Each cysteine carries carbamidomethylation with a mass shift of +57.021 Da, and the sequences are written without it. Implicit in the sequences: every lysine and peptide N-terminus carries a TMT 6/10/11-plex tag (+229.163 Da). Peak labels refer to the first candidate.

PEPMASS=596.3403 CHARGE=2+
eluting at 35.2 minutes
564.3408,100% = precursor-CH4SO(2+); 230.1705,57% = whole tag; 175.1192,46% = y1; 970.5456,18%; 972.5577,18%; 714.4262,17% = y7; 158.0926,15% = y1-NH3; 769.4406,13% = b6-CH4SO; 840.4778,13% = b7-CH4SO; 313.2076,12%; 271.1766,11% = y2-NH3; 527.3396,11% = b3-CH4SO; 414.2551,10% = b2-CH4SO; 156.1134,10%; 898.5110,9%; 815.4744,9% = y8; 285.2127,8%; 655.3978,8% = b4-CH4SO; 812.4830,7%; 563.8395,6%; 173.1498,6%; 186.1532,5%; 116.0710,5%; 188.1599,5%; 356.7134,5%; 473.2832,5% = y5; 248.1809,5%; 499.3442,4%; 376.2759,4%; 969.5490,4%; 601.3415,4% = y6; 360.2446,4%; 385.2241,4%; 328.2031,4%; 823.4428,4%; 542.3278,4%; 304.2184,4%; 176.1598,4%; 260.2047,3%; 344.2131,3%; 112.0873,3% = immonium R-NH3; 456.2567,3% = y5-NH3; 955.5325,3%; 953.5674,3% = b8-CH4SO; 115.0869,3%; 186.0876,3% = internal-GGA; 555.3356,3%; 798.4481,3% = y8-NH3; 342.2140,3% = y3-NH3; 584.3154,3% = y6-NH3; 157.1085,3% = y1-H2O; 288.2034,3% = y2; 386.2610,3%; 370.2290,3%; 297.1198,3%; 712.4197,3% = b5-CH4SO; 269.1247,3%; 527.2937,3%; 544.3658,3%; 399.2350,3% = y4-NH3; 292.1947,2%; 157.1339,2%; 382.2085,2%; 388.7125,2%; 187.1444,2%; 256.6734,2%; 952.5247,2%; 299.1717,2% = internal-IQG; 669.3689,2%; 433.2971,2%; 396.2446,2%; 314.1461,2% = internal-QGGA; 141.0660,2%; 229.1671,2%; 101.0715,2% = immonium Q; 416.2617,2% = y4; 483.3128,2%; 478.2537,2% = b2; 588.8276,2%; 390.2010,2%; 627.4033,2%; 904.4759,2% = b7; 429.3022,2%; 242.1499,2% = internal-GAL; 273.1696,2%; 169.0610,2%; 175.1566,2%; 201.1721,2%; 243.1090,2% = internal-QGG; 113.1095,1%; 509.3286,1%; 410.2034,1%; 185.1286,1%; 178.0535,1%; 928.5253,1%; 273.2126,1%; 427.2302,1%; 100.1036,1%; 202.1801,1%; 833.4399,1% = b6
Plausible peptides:
  M[+15.9949]TIQGGALR, secure, 99%
Modified residues: oxidation on M1 | Calculated mass: 1190.6644 Da | Cleavages seen: 8 of 8 | Precursor neutral mass: 1190.666 Da | Order not fixed by the main ion series: none

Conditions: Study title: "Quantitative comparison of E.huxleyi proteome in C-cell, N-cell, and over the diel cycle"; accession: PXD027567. Material from Emiliania huxleyi was analysed. The digest was prepared with trypsin. Spectra were recorded on Q Exactive HF using HCD fragmentation.